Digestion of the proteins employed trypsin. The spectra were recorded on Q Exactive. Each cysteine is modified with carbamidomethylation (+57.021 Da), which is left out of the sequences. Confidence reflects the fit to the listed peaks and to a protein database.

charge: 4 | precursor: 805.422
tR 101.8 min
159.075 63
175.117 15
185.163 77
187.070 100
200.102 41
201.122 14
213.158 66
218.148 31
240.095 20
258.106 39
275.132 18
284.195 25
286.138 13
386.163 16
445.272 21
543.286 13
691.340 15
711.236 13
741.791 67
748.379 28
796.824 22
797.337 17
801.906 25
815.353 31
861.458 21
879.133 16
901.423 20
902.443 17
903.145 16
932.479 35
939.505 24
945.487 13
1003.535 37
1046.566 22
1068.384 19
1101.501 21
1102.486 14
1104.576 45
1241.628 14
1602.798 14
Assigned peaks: 218.148 y2 +AK | 445.272 y4 +NL | 748.379 y7 +STD | 861.458 y8 +L | 1003.535 y10 +AA | 1104.576 y11 +T | 1241.628 y12 +H | 1602.798 y15 +PTY | 801.906 y15(2+) | 187.070 b2 +DA | 258.106 b3 +A | 386.163 b4 +Q | 201.122 y2-17 | 240.095 b3-18 | 159.075 a2 | 200.102 int. AQ
Candidate peptides:
1. DAAQQAGIFHHLITLPTYHTAALSTDNLAK (very likely, 90%)
PTMs: none
Formula: C144H224N40O44
Theoretical neutral mass: 3217.6520 Da
Bond coverage: 11 of 29
Neutral mass: 3217.659 Da